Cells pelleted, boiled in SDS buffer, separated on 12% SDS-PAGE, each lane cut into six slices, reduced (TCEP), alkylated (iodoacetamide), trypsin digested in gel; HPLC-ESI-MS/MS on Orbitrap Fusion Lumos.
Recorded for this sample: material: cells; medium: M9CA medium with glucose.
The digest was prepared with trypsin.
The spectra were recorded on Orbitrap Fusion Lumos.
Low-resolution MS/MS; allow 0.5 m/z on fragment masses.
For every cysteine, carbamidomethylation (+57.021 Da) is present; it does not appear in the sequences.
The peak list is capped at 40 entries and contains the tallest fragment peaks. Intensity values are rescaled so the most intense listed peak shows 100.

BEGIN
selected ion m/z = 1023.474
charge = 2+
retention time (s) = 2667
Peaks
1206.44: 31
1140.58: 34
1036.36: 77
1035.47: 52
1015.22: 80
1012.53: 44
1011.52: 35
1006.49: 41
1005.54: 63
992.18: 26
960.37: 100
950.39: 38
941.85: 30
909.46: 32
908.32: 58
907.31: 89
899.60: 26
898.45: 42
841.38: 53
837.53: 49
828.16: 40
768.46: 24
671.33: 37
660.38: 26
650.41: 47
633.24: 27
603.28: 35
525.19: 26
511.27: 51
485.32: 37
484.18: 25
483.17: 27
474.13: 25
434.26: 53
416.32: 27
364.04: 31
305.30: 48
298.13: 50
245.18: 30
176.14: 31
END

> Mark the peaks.
y3 at 305.30 | y4 at 434.26 | y6 at 650.41 | y8 at 907.31 | y9 at 1035.47 | y11²⁺ at 603.28 | y14²⁺ at 768.46 | b2 at 245.18 | b4 at 511.27 | b5 at 671.33 | b7 at 841.38 | b8 at 898.45 | b9 at 1011.52 | y4-H2O at 416.32 | y6-NH3 at 633.24 | a4 at 483.17 | b8 M+1 at 899.60 | y8 M+1 at 908.32

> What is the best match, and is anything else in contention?
FPEHCGIGIKPCSEEGTK (prob. 99%)

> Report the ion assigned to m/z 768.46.
That's y14²⁺ at m/z 768.46, in other words the last 14 residues (CGIGIKPCSEEGTK), charge 2+.